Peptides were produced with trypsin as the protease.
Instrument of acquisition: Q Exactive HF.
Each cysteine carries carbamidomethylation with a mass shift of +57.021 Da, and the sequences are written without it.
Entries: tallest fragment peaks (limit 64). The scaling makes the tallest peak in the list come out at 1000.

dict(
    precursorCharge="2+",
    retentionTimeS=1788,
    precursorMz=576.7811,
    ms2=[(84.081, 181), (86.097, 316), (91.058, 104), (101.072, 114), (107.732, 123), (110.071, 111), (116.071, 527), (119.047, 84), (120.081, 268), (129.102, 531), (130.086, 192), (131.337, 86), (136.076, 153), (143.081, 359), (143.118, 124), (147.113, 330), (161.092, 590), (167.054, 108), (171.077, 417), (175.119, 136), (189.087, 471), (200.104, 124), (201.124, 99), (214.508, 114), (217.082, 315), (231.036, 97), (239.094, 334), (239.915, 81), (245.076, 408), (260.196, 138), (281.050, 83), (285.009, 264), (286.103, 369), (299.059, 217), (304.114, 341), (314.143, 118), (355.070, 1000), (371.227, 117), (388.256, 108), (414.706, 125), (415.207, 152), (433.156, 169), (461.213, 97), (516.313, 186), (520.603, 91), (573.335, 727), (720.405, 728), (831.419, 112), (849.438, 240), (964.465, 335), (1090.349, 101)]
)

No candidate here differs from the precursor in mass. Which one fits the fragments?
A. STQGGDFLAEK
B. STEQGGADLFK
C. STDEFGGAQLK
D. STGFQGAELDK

Choose C, STDEFGGAQLK.

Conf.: almost certain
Marked peaks:
immonium K-17: 84.081
immonium L/I: 86.097
immonium Q: 101.072
immonium F: 120.081
y1-18: 129.102
y1-17: 130.086
y1: 147.113
a2: 161.092
b2-18: 171.077
b2: 189.087
internal AQ: 200.104
internal TD: 217.082
internal DE: 245.076
y2: 260.196
b3-18: 286.103
b3: 304.114
internal GGAQ: 314.143
y3-17: 371.227
y3: 388.256
b4: 433.156
y5: 516.313
y6: 573.335
y7: 720.405
y8: 849.438
y9: 964.465